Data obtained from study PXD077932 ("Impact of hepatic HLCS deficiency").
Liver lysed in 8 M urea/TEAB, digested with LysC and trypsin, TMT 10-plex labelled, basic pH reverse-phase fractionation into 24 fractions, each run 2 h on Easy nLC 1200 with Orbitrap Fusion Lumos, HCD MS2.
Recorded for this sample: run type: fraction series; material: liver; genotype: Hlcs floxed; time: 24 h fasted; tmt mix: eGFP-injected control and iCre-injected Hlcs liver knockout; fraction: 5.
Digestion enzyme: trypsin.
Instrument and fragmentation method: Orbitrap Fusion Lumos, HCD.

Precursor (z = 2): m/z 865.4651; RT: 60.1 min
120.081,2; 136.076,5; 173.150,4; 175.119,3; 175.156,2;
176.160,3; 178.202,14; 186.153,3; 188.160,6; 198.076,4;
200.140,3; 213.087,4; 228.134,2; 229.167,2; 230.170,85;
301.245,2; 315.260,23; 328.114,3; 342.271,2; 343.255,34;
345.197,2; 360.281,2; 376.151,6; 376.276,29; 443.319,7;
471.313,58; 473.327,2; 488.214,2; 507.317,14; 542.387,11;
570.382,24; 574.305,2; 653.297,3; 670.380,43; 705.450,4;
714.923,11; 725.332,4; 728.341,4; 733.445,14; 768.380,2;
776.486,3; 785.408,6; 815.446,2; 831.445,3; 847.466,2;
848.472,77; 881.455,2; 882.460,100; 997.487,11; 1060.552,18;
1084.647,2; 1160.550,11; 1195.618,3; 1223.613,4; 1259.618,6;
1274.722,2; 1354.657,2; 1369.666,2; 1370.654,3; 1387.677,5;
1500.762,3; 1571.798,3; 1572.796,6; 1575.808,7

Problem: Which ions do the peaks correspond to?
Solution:
376.276,y1
507.317,y2
670.380,y3
785.408,y4
882.460,y5
997.487,y6
1160.550,y7
1259.618,y8
1387.677,y9
343.255,b1
471.313,b2
570.382,b3
733.445,b4
848.472,b5
1060.552,b7
1223.613,b8
1354.657,b9
768.380,y4-17
1369.666,y9-18
1370.654,y9-17
831.445,b5-17
315.260,a1
443.319,a2
542.387,a3
705.450,a4
1195.618,a8
200.140,internal QV-28
213.087,internal DP
228.134,internal QV
328.114,internal DPD
376.151,internal YDP
136.076,immonium Y
230.170,whole tag

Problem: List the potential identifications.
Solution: (tmt)-IQVYDPDYMK(tmt)
Est. probability: 0.99
Also possible: none

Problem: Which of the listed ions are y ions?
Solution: y1, y2, y3, y4, y5, y6, y7, y8 and y9.

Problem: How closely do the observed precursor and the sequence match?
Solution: From the calculated m/z, 865.4654, an error of -0.3 ppm follows.

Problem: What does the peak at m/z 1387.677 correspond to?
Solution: m/z: 1387.677 | Ion: y9 | Description: the last 9 residues (QVYDPDYMK), charge 1+

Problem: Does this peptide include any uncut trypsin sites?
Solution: It has none.